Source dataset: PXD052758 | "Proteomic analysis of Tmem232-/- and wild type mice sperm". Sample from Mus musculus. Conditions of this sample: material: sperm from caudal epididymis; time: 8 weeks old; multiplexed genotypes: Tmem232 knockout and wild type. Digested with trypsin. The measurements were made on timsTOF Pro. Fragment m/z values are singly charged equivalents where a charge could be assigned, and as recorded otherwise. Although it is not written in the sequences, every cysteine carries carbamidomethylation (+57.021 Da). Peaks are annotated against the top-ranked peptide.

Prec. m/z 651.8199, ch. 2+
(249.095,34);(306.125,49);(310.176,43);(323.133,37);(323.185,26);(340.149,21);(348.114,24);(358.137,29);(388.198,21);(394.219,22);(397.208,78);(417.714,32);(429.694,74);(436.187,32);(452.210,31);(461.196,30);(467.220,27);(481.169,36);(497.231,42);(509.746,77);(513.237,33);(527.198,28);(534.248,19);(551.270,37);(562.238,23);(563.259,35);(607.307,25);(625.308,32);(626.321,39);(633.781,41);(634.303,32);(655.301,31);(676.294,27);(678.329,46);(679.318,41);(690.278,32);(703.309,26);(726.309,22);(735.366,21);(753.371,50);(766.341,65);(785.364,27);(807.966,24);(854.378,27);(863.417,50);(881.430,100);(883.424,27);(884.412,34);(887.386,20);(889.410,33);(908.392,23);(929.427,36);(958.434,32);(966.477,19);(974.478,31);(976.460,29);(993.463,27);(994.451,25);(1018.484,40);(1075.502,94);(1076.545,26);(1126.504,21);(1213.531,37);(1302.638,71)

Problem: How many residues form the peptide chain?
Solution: It has 11 residues.

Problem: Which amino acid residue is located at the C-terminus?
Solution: Residue: lysine (K).

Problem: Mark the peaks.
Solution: y2 at 310.176, y3 at 397.208, y5 at 625.308, y6 at 753.371, y7 at 881.430, y8 at 1018.484, y8++ at 509.746, y9 at 1075.502, b6 at 678.329, b9 at 993.463, b9++ at 497.231, y5-H2O at 607.307, y6-H2O at 735.366, y7-H2O at 863.417, b8-NH3 at 889.410, b9-NH3 at 976.460, p at 1302.638

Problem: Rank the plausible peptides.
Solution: VQGHQQLDSYK
Reliability: 0.99
Close rivals: n/a